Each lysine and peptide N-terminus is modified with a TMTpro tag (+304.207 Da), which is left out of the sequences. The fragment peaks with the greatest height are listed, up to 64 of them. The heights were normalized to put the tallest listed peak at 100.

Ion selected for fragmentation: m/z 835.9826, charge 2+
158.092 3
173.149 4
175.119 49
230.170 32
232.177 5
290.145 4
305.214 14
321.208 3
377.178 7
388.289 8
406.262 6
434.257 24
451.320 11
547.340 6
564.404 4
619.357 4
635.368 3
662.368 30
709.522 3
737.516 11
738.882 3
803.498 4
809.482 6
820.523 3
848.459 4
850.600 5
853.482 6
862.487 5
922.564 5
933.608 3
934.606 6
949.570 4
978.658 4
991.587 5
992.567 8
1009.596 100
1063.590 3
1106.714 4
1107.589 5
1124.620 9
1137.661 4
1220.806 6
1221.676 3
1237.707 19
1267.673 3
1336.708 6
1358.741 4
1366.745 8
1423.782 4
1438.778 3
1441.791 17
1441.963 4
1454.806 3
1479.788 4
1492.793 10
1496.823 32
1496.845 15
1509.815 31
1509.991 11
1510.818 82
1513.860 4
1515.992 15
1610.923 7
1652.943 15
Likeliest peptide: ELDSLKSDR
Confidence: confident
Could also be: none close
Calculated mass: 1669.9496 Da | Precursor error: +0.6 ppm | Share of listed intensity explained: 45% | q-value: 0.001 | Protein match: D-beta-hydroxybutyrate dehydrogenase, mitochondrial (Bdh1, Q80XN0) | Residues: 98-106 | Species: Mus musculus | Order not fixed by the main ion series: none
Fragment matches:
158.092 3 y1-NH3
173.149 4 none
175.119 49 y1
230.170 32 none
232.177 5 none
290.145 4 y2
305.214 14 intact tag
321.208 3 none
377.178 7 y3
388.289 8 none
406.262 6 a1
434.257 24 b1
451.320 11 none
547.340 6 b2
564.404 4 none
619.357 4 y8 2+
635.368 3 internal-KSD
662.368 30 b3
709.522 3 none
737.516 11 none
738.882 3 none
803.498 4 none
809.482 6 y4
820.523 3 none
848.459 4 none
850.600 5 none
853.482 6 none
862.487 5 b5
922.564 5 y5
933.608 3 none
934.606 6 none
949.570 4 none
978.658 4 none
991.587 5 y6-H2O
992.567 8 y6-NH3
1009.596 100 y6
1063.590 3 none
1106.714 4 none
1107.589 5 y7-NH3
1124.620 9 y7
1137.661 4 none
1220.806 6 none
1221.676 3 none
1237.707 19 y8
1267.673 3 none
1336.708 6 none
1358.741 4 none
1366.745 8 none
1423.782 4 none
1438.778 3 none
1441.791 17 none
1441.963 4 none
1454.806 3 none
1479.788 4 none
1492.793 10 none
1496.823 32 none
1496.845 15 b8
1509.815 31 none
1509.991 11 none
1510.818 82 none
1513.860 4 none
1515.992 15 none
1610.923 7 none
1652.943 15 none

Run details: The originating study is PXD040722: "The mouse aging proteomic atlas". Organism: Mus musculus. Experimental condition: strain: C57BL/6J; genotype: wild type; mixed in run: ages 6, 15, 24 and 30 months. Digest: trypsin. Measured on Orbitrap Fusion Lumos.